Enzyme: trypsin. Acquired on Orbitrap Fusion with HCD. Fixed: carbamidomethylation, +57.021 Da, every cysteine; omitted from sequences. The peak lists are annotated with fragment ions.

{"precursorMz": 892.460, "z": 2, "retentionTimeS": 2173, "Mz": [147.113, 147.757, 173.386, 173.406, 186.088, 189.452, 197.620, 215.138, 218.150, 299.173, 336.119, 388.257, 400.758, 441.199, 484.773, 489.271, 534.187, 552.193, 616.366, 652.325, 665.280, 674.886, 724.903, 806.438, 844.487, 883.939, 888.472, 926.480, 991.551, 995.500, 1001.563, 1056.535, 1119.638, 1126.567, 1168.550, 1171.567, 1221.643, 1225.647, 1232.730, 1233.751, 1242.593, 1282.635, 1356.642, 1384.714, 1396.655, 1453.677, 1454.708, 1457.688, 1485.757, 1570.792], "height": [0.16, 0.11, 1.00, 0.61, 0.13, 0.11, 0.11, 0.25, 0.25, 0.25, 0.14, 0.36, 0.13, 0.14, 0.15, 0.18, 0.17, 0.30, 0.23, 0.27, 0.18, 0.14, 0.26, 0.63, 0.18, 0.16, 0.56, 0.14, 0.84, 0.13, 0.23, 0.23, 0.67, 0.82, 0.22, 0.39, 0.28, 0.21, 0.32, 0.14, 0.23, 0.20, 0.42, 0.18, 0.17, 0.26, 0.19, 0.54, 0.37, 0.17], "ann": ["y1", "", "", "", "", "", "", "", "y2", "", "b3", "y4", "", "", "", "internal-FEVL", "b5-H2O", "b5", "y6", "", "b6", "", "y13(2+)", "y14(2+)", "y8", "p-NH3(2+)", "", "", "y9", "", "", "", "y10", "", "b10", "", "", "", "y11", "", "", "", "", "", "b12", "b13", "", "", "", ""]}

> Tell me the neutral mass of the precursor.
Take the m/z, subtract 1.00728, multiply what remains by 2, and you get 1782.905 Da.

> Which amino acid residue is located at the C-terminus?
It is lysine (K).

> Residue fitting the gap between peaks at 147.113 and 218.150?
That is a gap of 71.037, so it matches alanine (A) (residue mass 71.037).

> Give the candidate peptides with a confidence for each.
GDYTDIKFEVLDGIAK [0.99]
Likely also present: LTITNADYQIYLNDK/2 at m/z 892.96, with b2 215.138, y8 1056.535, y9 1171.567, y10 1242.593, y11 1356.642, y12 1457.688